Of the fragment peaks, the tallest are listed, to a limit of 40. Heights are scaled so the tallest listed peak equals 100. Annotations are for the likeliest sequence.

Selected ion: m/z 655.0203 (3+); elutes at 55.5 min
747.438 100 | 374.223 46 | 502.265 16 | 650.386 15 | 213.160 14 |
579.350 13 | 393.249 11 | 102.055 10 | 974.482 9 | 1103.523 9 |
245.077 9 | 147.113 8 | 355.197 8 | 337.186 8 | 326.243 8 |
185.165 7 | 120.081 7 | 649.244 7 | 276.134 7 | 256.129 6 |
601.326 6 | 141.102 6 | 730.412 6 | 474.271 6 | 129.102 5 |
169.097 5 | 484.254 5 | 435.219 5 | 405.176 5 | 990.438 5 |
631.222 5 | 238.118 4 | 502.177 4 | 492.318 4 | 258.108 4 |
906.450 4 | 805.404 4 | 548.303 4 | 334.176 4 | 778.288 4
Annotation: y1 (147.113); y3 (393.249); y4 (492.318); y5 (579.350); y6 (650.386); y7 (747.438); y7++ (374.223); b2 (213.160); b3 (326.243); b6 (730.412); b8 (974.482); b9 (1103.523); y1-H2O (129.102); a2 (185.165); PA-CO internal (141.102); PA internal (169.097); PAS-H2O internal (238.118); EN(+0.98) internal (245.077); PAS internal (256.129); QE internal (258.108); FQ internal (276.134); SVF internal (334.176); PASV internal (355.197); FQE internal (405.176); QEEN(+0.98) internal (502.177); PASVF internal (502.265); immonium E (102.055); immonium F (120.081)
Peptide candidates:
- VLIFQEEN(+0.98)EIPASVFVK - 80%
- VLIFQ(+0.98)EENEIPASVFVK - 15%
Protein's organism: Homo sapiens | Observed mass: 1962.039 Da

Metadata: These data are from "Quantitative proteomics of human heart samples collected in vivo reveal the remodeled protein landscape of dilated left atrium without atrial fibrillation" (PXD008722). The sample comes from Homo sapiens. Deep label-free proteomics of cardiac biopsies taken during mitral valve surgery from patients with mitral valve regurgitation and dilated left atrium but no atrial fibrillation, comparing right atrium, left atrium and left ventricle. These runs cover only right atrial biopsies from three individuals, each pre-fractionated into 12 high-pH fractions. Recorded for this sample: material: right atrium biopsy; clinical group: mitral valve regurgitation; fraction: 9. Digestion protease: trypsin. Spectra from Q Exactive, fragmentation method HCD.